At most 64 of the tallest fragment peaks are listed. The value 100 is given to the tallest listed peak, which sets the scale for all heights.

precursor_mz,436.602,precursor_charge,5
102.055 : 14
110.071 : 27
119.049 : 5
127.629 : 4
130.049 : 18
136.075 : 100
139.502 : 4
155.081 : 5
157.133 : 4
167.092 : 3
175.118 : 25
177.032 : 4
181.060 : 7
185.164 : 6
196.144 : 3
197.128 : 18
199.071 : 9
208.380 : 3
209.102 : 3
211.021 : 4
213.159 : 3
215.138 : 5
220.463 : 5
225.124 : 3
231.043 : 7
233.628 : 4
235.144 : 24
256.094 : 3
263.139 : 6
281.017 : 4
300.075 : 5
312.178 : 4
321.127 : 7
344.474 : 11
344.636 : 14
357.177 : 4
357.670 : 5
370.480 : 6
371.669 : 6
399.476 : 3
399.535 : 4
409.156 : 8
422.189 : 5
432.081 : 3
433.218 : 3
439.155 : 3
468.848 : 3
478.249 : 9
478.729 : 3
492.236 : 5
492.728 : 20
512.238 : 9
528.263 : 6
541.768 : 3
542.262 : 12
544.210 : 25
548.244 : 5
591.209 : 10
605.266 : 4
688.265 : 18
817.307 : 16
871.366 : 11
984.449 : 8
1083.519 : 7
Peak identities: Imm-E 102.055 | Imm-H 110.071 | Imm-Y 136.075 | y1 175.118 | int LV-CO 185.164 | int VP 197.128 | int AH 209.102 | int LV 213.159 | b2-NH3 225.124 | int VY-CO 235.144 | int VY 263.139 | y2 312.178 | b7-NH3 2+ 371.669 | y4 2+ 409.156 | b4-NH3 433.218 | int DGHE 439.155 | b9-H2O 2+ 492.236 | b9-NH3 2+ 492.728 | b10-H2O 2+ 541.768 | b10-NH3 2+ 542.262 | b5-NH3 548.244 | b6-NH3 605.266 | y4 817.307 | b8-NH3 871.366 | b9-NH3 984.449 | b10-NH3 1083.519
Peptide matches:
  QLAHDGHELVYVPC[Glutathione]HR [40%]
Observed mass: 2177.974 Da

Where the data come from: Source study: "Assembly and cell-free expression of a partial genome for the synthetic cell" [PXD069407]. Recorded for this sample: material: cell-free expression reaction (PURE system); time: 16 h at 37 °C; extract: tryptic digest. Proteolysis: trypsin. The instrument used was Q Exactive.